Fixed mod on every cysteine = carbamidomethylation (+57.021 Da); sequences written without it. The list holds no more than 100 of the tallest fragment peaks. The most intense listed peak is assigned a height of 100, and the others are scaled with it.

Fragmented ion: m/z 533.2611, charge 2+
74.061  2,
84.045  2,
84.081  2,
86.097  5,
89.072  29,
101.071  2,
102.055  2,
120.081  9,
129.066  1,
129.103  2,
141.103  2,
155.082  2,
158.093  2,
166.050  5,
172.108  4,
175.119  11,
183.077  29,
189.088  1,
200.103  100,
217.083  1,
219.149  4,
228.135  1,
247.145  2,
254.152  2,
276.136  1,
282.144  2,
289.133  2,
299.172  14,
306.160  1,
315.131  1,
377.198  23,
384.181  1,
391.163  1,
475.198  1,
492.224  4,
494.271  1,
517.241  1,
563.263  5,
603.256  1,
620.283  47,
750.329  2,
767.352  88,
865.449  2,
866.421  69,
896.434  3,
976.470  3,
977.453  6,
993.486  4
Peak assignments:
y1+	175.119
y2+	306.160
y3+	377.198
y4+	492.224
y5+	563.263
y6+	620.283
y7+	767.352
y7++	384.181
y8+	866.421
b2+	200.103
b3+	299.172
y1-NH3+	158.093
y2-NH3+	289.133
y4-NH3+	475.198
y6-NH3+	603.256
y7-NH3+	750.329
y9-H2O+	976.470
y9-NH3+	977.453
b2-NH3+	183.077
b3-NH3+	282.144
a2+	172.108
internal GA	129.066
internal VF-CO	219.149
internal QV	228.135
internal VF	247.145
internal FGA	276.136
internal GADA	315.131
internal FGAD	391.163
imm Q-NH3	84.045
imm Q	101.071
imm F	120.081
Best match: AQVFGADAMR (prob. 99%)
PTMs: none
Precursor mass error: +0.3 ppm
Cleavages seen: 8 of 9
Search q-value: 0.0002
Neutral mass: 1064.508 Da
Order not fixed by the main ion series: A1-Q2

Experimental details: The sample originates from Enterobacter cloacae. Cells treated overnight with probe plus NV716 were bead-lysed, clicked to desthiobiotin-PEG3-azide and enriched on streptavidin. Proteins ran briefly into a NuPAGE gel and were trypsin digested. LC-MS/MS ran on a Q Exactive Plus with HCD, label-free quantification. The sample: strain: ATCC 23355; material: cell lysate; extract: streptavidin enrichment of click-labelled proteins. Protein cleavage by trypsin. The measurements were made on Q Exactive Plus. Fragment peaks have been charge-reduced to 1+ wherever their charge could be determined.